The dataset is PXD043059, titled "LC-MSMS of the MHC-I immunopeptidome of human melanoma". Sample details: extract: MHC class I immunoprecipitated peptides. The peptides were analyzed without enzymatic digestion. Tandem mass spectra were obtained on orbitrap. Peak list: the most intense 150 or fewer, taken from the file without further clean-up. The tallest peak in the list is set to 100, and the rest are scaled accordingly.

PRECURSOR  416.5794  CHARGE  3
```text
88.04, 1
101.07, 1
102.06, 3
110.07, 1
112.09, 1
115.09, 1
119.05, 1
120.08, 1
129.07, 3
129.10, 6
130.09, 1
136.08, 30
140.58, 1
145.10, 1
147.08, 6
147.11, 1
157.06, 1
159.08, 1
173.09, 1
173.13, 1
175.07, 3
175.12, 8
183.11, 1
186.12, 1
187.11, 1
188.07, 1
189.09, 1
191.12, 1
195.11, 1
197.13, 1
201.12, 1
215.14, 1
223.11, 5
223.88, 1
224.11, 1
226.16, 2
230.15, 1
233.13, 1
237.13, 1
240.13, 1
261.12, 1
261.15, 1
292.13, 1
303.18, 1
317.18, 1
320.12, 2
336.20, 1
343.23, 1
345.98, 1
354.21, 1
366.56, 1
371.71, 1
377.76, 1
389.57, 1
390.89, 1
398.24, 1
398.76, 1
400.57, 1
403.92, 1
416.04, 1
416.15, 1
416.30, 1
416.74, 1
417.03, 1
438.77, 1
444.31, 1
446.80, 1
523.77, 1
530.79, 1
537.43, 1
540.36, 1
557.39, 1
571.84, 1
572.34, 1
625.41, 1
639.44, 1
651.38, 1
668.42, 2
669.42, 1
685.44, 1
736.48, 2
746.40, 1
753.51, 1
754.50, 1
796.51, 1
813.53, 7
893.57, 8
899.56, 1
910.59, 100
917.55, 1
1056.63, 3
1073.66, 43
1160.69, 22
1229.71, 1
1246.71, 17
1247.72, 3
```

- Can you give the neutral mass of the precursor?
  M = (m/z − 1.00728) × 3 = 1246.716 Da.

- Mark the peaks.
    101.07 Q immonium
  112.09 R-17 immonium
  136.08 Y immonium
  147.08 a2
  157.06 b2-18
  175.07 b2
  175.12 y1
  226.16 int(PK)
  233.13 int(YP-28)
  261.12 int(YP)
  320.12 b3-18
  343.23 y5(2+)
  354.21 int(PKQ)
  398.76 y6-17(2+)
  444.31 y3
  540.36 y4-17
  557.39 y4
  571.84 y9-18(2+)
  572.34 y9-17(2+)
  668.42 y5-17
  685.44 y5
  736.48 int(PKQILR)
  796.51 y6-17
  813.53 y6
  893.57 y7-17
  910.59 y7
  1056.63 y8-17
  1073.66 y8
  1160.69 y9
  1247.72 parent

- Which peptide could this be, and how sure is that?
  SSYPKQILRR
Assignment confidence: secure

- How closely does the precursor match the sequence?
  The calculated value is m/z 416.5788, and the resulting error is +1.4 ppm.

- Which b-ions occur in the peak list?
  b2.

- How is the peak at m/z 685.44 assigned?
  The peak at m/z 685.44 comes from y5, that is, the last 5 residues (QILRR), charge 1+.

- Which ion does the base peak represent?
  At m/z 910.59: y7, corresponding to the last 7 residues (PKQILRR), charge 1+.